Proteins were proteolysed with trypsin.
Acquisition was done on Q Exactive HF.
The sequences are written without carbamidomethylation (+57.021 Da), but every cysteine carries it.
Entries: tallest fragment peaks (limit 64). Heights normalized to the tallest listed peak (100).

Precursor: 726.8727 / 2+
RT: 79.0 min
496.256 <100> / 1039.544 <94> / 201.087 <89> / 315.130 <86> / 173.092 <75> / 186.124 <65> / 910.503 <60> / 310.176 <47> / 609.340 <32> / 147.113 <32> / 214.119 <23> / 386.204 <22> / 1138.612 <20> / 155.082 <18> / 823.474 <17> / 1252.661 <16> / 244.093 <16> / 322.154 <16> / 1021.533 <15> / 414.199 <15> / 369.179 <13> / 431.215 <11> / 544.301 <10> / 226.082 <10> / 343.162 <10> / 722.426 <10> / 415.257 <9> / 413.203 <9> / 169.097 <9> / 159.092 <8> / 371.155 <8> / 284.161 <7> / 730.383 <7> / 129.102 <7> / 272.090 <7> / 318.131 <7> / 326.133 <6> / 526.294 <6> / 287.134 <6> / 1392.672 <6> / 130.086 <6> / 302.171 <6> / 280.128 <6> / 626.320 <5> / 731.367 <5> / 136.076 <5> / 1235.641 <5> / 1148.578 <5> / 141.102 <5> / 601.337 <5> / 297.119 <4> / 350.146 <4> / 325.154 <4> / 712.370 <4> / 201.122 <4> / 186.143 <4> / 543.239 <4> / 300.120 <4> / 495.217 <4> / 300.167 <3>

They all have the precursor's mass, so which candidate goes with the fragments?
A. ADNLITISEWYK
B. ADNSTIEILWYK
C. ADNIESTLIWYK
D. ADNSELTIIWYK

Choice C, ADNIESTLIWYK.

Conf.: almost certain, 99%
Labelled peaks: y(1)-H2O 129.102, y(1)-NH3 130.086, Imm-Y 136.076, y(1) 147.113, Imm-W 159.092, internal STL-H2O 284.161, internal EST-H2O 300.120, internal STL 302.171, y(2) 310.176, internal EST 318.131, internal DNI 343.162, a(4) 386.204, b(4) 414.199, internal STLI 415.257, internal IEST 431.215, y(3) 496.256, b(5) 543.239, y(4) 609.340, y(5) 722.426, y(6) 823.474, y(7) 910.503, y(8)-H2O 1021.533, y(8) 1039.544